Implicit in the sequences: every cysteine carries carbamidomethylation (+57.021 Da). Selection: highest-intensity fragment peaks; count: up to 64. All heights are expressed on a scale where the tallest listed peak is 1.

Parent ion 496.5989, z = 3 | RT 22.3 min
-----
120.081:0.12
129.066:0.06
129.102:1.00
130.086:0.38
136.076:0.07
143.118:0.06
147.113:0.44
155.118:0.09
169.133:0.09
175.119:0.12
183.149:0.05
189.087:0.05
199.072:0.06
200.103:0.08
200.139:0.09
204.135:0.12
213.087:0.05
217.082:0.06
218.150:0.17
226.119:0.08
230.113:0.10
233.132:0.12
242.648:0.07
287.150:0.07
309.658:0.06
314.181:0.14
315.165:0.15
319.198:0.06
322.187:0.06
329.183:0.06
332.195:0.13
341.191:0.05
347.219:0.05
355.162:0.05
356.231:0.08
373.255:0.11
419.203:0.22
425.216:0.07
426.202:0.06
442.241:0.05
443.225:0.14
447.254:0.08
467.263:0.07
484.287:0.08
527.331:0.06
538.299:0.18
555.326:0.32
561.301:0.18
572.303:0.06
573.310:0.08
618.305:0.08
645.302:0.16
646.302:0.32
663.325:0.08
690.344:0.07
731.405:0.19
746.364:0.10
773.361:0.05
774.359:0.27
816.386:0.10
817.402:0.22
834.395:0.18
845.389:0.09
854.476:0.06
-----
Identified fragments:
y1	147.113
y2	204.135
y3	332.195
y5	561.301
y6	690.344
y8	834.395
b3	356.231
b4	484.287
b4²⁺	242.648
b5	555.326
y1-H2O	129.102
y1-NH3	130.086
y3-H2O	314.181
y3-NH3	315.165
y4-H2O	442.241
y4-NH3	443.225
y8-H2O	816.386
b2-NH3	226.119
b4-NH3	467.263
b5-NH3	538.299
a5	527.331
Candidate: KNIQAVGSETQQGK, 0.99
Modifications: none
Chemical formula: C61H106N20O23
Theoretical neutral mass: 1486.7740 Da
Precursor mass error: +0.6 ppm
Matched intensity: 49%
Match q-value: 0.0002
Protein: DUF4139 domain-containing protein (TDE_2671, Q73JA4)
Position in protein: 592-605
Order taken from the database: K1-I3, G7-S8, T10-Q11

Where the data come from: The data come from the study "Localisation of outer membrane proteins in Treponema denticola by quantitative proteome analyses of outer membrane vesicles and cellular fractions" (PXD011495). Sample from Treponema denticola ATCC 35405. Conditions of this sample: strain: ATCC 35405. Protease used: trypsin. Acquisition instrument: Q Exactive.